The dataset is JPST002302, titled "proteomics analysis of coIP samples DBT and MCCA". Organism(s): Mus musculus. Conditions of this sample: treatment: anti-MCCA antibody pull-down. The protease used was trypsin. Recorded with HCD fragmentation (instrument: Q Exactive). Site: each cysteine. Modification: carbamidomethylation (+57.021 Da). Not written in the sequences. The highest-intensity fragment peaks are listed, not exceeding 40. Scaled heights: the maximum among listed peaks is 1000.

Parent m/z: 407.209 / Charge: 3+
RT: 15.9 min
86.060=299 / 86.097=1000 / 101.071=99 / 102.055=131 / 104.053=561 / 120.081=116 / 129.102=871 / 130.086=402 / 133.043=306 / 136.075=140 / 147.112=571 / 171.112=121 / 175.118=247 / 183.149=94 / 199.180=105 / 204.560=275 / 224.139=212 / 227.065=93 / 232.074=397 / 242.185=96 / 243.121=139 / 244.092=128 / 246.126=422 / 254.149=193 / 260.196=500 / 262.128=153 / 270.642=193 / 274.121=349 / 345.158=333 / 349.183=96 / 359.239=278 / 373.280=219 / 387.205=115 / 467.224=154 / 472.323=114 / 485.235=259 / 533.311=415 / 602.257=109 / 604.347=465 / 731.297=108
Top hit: (ac)-AKQDMACLLK
Certainty: fairly confident
Next best: n/a
Elemental formula: C51H90N14O16S2
Explained intensity: 76%
Cleavages seen: 6 of 9
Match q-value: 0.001
Observed mass: 1218.605 Da
Peak assignments: a1 86.060, immonium L/I 86.097, immonium Q 101.071, immonium M 104.053, y1-H2O 129.102, y1-NH3 130.086, immonium C(cam) 133.043, y1 147.112, b2-H2O 224.139, int AC 232.074, y2-H2O 242.185, b4++ 243.121, int QD 244.092, int CL-CO 246.126, y2 260.196, int CL 274.121, int ACL 345.158, y3 373.280, int CLL 387.205, b4-H2O 467.224, b4 485.235, y4 533.311, y5 604.347